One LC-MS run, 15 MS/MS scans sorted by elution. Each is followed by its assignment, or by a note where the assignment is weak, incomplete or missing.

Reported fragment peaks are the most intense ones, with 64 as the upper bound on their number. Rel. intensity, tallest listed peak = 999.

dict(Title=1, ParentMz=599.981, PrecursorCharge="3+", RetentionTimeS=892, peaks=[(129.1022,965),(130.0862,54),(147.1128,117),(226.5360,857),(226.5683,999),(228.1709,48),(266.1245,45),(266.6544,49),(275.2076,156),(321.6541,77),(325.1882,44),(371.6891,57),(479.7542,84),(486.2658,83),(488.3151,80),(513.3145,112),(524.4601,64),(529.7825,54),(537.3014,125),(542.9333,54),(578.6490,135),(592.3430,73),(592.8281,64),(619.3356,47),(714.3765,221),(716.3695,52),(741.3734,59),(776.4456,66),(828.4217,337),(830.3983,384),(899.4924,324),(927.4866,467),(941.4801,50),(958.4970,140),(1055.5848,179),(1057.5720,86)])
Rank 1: KM(ox)HQTVVKDDSPQIR - probable
Annotated peaks: y7 at 830.3983, y8 at 958.4970, precursor-64^3 at 578.6490, y4 at 513.3145, y9 at 1057.5720, y8^2 at 479.7542, b5^2 at 321.6541, b7-64 at 776.4456, b6 at 741.3734, y8-17 at 941.4801

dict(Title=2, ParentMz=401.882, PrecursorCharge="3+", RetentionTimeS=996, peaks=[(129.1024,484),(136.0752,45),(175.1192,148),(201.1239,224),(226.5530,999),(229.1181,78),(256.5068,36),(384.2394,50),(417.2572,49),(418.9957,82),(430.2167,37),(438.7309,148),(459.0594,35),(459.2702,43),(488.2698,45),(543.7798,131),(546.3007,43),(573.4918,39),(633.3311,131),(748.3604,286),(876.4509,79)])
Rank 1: VEVKDSSGNLR - secure
Annotated peaks: y7 at 748.3604, a2 at 201.1239, y1 at 175.1192, y8^2 at 438.7309, y6 at 633.3311, y10-18^2 at 543.7798, y8 at 876.4509, b2 at 229.1181, y9^2 at 488.2698, y5 at 546.3007, y4 at 459.2702, y8-17^2 at 430.2167

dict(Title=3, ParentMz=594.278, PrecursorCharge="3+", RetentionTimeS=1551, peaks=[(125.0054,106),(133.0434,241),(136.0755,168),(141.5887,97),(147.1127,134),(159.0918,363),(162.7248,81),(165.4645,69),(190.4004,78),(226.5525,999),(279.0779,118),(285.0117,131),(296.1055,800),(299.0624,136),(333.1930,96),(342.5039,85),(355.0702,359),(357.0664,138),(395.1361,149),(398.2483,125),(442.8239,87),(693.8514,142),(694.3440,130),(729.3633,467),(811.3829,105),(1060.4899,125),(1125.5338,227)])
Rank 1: C(cam)YAAVRPGSSGNNNWK - probable
Annotated peaks: a2 at 296.1055, y14^2 at 729.3633, immonium W at 159.0918, a1 at 133.0434, immonium Y at 136.0755, b3 at 395.1361, y13^2 at 693.8514, y1 at 147.1127, AAVR internal at 398.2483, y10 at 1060.4899, y2 at 333.1930

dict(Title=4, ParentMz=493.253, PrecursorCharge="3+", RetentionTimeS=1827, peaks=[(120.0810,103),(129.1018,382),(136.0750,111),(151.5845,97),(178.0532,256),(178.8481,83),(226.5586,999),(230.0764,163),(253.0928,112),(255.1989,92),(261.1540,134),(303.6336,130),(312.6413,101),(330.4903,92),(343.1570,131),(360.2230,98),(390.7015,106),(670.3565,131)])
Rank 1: HDGGKEALFYVNK - probable
Annotated peaks: y1-18 at 129.1018, DGG internal at 230.0764, y2 at 261.1540, y5 at 670.3565, b6-18^2 at 303.6336, b2 at 253.0928, immonium Y at 136.0750, immonium F at 120.0810, b6^2 at 312.6413, y3 at 360.2230

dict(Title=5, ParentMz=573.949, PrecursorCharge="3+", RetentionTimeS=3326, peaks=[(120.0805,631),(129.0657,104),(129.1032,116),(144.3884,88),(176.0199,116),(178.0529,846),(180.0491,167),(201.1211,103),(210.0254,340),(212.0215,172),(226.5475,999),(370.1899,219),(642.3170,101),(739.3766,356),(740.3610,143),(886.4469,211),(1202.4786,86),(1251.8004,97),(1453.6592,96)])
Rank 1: AGGTGYDIVFPSGDHVK - probable
Annotated peaks: immonium F at 120.0805, y7 at 739.3766, y7^2 at 370.1899, y8 at 886.4469, y1-18 at 129.1032, b2 at 129.0657, y6 at 642.3170

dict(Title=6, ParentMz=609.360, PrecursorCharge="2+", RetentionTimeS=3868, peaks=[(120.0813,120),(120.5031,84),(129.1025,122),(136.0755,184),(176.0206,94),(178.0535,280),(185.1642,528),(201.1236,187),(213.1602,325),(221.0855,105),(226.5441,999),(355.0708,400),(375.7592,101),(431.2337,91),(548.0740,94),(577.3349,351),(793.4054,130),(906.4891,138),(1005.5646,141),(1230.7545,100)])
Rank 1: VIVITDPVAYK - probable
Annotated peaks: a2 at 185.1642, y5 at 577.3349, b2 at 213.1602, immonium Y at 136.0755, y9 at 1005.5646, y8 at 906.4891, y7 at 793.4054, y1-18 at 129.1025

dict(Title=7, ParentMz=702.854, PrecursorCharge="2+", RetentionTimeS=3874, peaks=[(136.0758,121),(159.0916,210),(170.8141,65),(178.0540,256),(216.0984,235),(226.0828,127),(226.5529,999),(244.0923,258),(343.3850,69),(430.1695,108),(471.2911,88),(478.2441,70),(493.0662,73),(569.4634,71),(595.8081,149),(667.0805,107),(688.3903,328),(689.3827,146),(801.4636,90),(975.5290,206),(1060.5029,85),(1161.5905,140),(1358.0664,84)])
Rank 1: NEWSSLPLTTEK - probable
Annotated peaks: y6 at 688.3903, b2 at 244.0923, a2 at 216.0984, immonium W at 159.0916, y9 at 975.5290, y10 at 1161.5905, b2-18 at 226.0828, b3 at 430.1695, y7 at 801.4636, y4 at 478.2441

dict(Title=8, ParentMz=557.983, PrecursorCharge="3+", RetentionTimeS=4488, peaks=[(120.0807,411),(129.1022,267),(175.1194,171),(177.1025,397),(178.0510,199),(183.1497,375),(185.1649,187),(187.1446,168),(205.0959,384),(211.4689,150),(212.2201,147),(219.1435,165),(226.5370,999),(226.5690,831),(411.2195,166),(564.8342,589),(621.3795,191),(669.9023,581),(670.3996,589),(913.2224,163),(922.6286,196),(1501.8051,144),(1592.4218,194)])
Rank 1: GFEPIFNGGIVIRPR - probable
Annotated peaks: y10^2 at 564.8342, y12^2+i at 670.3996, y12^2 at 669.9023, immonium F at 120.0807, a2 at 177.1025, b2 at 205.0959, y11^2 at 621.3795, y1 at 175.1194

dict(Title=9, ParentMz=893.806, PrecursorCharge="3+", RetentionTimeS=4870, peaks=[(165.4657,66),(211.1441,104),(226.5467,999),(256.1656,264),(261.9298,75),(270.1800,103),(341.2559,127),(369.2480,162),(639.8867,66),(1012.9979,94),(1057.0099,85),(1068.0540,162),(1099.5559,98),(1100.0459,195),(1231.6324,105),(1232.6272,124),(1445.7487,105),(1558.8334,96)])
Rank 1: VGVLISSGM(ox)GGFLTLSEQNEVLREK - probable
Annotated peaks: b3 at 256.1656, b4 at 369.2480, a4 at 341.2559, y10+i at 1232.6272, y10 at 1231.6324, y12 at 1445.7487, GVL internal at 270.1800, y20^2 at 1099.5559, y13 at 1558.8334

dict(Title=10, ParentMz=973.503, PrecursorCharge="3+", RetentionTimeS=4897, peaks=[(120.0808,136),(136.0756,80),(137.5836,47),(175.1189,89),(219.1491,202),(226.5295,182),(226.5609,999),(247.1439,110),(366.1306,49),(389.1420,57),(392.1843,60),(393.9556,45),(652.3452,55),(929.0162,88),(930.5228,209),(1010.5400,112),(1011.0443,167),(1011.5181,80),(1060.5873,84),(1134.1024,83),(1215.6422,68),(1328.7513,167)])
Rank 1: FVENYFVYSDVQVGGGKVPANLSSTLK - uncertain
Annotated peaks: y9 at 930.5228, a2 at 219.1491, y14 at 1328.7513, y20^2+i at 1011.0443, immonium F at 120.0808, y20^2 at 1010.5400, b2 at 247.1439, y19^2 at 929.0162, immonium Y at 136.0756, YSD internal at 366.1306

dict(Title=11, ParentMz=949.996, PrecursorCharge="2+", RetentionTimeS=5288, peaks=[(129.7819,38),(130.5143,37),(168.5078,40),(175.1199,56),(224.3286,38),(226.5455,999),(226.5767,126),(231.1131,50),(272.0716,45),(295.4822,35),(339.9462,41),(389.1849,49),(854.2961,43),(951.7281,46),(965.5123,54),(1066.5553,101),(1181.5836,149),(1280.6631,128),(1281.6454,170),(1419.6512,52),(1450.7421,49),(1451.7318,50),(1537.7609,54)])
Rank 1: FTISAVVDTGETYGIAVR - probable
Annotated peaks: y11 at 1181.5836, y12 at 1280.6631, y10 at 1066.5553, y1 at 175.1199, y15 at 1537.7609, y9 at 965.5123, b2-18 at 231.1131, y14 at 1450.7421

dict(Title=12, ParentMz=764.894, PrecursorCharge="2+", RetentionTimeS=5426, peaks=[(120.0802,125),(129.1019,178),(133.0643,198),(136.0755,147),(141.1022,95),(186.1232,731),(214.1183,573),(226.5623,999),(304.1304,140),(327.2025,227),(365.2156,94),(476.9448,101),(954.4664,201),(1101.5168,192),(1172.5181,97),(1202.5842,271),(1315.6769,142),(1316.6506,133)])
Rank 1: NVLTFTSGWSAAFK - probable
Annotated peaks: a2 at 186.1232, b2 at 214.1183, y11 at 1202.5842, b3 at 327.2025, y9 at 954.4664, y1-18 at 129.1019, y12 at 1315.6769, immonium F at 120.0802, y3 at 365.2156

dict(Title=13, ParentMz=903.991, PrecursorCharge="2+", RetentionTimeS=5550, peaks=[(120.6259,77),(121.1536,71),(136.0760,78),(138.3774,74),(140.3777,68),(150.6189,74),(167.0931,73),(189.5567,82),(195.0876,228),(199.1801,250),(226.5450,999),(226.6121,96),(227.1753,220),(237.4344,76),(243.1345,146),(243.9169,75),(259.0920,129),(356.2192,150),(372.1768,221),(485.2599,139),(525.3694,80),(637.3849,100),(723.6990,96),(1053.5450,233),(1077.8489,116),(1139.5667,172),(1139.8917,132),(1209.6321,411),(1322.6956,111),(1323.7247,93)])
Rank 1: ILEELGVEDTATYLLK - probable
Annotated peaks: y11 at 1209.6321, a2 at 199.1801, y9 at 1053.5450, LEE internal at 372.1768, b2 at 227.1753, b3 at 356.2192, b4 at 485.2599, y5 at 637.3849, immonium Y at 136.0760

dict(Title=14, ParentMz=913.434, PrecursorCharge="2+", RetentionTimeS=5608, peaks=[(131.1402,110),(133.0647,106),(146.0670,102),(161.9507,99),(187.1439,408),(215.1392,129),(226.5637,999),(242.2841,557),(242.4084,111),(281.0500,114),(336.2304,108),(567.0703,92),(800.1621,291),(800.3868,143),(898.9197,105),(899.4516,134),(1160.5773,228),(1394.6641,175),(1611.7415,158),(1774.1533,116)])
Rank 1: TIGC(cam)SFNFYFTEAIR - probable
Annotated peaks: a2 at 187.1439, y9 at 1160.5773, y11 at 1394.6641, y13 at 1611.7415, y7 at 899.4516, b2 at 215.1392

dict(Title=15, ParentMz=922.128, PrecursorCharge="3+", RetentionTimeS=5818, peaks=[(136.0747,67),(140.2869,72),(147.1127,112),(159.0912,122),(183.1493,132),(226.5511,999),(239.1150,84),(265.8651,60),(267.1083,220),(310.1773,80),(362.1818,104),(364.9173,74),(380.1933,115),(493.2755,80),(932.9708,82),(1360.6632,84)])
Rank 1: HELLWKPIEQMTLEDYWEIYK - probable
Annotated peaks: b2 at 267.1083, immonium W at 159.0912, b3 at 380.1933, y1 at 147.1127, b3-18 at 362.1818, a2 at 239.1150, y2 at 310.1773, b4 at 493.2755, immonium Y at 136.0747

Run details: Organism of origin: Fervidobacterium changbaicum. Sample details: strain: CBS-1; genome: CP026721. The protein sample was treated with trypsin for digestion. MS/MS acquired on Orbitrap Exploris 480.